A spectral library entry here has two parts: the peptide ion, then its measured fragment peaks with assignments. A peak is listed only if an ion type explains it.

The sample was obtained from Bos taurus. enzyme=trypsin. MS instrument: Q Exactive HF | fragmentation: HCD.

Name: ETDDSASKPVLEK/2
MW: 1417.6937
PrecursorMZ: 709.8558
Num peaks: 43
129.102 33 y(1)-H2O
130.086 13 y(1)-NH3
147.113 41 y(1)
169.133 7 int PV-CO
197.128 10 int PV
203.102 29 a(2)
213.086 19 b(2)-H2O
216.134 14 int SK
217.082 6 int TD
231.063 10 int DD
231.099 18 b(2)
258.145 37 y(2)-H2O
276.156 31 y(2)
300.083 8 int DDS-H2O
310.212 12 int PVL
318.091 6 int DDS
328.113 15 b(3)-H2O
332.108 9 int TDD
389.239 29 y(3)
438.305 6 int KPVL
439.252 16 int PVLE
443.138 17 b(4)-H2O
461.151 6 b(4)
479.781 20 y(9)++
530.171 22 b(5)-H2O
537.294 17 y(10)++
567.346 13 y(5)-H2O
585.359 100 y(5)
594.806 23 y(11)++
601.203 8 b(6)-H2O
645.332 16 y(12)++
688.239 8 b(7)-H2O
700.845 48 precursor-H2O++
713.453 23 y(6)
800.489 56 y(7)
871.523 42 y(8)
958.555 41 y(9)
1012.461 10 b(10)-H2O
1030.464 6 b(10)
1073.576 23 y(10)
1125.536 7 b(11)-H2O
1143.550 8 b(11)
1188.608 40 y(11)
Probability correct: 99%

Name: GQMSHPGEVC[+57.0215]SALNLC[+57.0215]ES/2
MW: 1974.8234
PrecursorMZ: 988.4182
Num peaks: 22
110.071 21 imm H
133.041 32 imm C(cam)
217.082 38 y(2)-H2O
341.215 21 int LNL
377.112 57 y(3)-H2O
388.160 27 int NLC[+57.0215]
395.122 100 y(3)
403.160 26 int LC[+57.0215]E
541.211 37 b(5)
621.251 21 b(12)++
638.267 35 b(6)
695.284 24 b(7)
791.349 37 b(15)++
824.331 53 b(8)
923.403 57 b(9)
1083.426 28 b(10)
1223.472 27 b(12)-H2O
1241.500 89 b(12)
1326.579 24 a(13)
1354.576 85 b(13)
1468.630 69 b(14)
1581.707 62 b(15)
Probability correct: 99%

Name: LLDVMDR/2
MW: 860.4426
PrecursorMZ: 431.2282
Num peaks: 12
158.092 6 y(1)-NH3
175.119 53 y(1)
199.180 62 a(2)
227.175 11 b(2)
273.121 6 y(2)-NH3
342.200 6 b(3)
404.159 9 y(3)-NH3
421.185 11 y(3)
520.253 36 y(4)
554.295 70 b(5)-H2O
635.279 100 y(5)
748.366 35 y(6)
Probability correct: 98%